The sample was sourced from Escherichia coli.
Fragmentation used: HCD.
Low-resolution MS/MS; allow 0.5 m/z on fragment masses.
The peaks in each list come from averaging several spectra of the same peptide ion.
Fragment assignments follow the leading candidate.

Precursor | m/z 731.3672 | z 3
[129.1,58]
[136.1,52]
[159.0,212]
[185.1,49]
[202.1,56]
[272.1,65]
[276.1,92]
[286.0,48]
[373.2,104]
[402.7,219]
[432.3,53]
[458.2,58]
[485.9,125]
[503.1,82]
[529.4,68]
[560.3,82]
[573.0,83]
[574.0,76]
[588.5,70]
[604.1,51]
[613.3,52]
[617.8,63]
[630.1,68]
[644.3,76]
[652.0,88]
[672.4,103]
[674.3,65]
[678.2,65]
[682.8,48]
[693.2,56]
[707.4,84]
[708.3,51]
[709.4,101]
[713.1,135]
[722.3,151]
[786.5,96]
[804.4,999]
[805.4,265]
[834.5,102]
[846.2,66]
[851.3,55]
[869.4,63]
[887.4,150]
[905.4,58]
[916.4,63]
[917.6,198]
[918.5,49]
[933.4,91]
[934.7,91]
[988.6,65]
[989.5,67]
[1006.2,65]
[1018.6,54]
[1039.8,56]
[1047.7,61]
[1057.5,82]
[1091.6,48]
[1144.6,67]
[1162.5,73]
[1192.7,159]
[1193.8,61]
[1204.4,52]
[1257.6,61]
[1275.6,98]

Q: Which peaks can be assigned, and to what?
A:
ion	m/z
y4+	432.3
y5+ +Q	560.3
y6+ +F	707.4
y7+ +P	804.4
y7++	402.7
y8+ +I	917.6
y9+ +A	988.6
y11+ +GF	1192.7
b2+ +SN	202.1
b5+ +DGE	503.1
b6+ +T	604.1
b9+ +PEG	887.4
b11+ +IG	1057.5
b11++	529.4
b12+ +F	1204.4
b13+ +A	1275.6
y1-H2O+	129.1
b2-NH3+	185.1
y7+ isotope	805.4
y8+ isotope	918.5
y11+ isotope	1193.8

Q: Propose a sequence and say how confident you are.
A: SNDGETPEGIGFAIPFQLATK (high)

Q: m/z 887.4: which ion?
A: The peak at m/z 887.4 comes from b9+, that is, the first 9 residues (SNDGETPEG), charge 1+.

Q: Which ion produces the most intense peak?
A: That peak, m/z 804.4, is y7+: the last 7 residues (PFQLATK), charge 1+.

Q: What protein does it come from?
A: Serine endoprotease DegS (degS, P0AEE3), residues 223 to 243.

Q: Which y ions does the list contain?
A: y4, y5, y6, y7, y8, y9 and y11.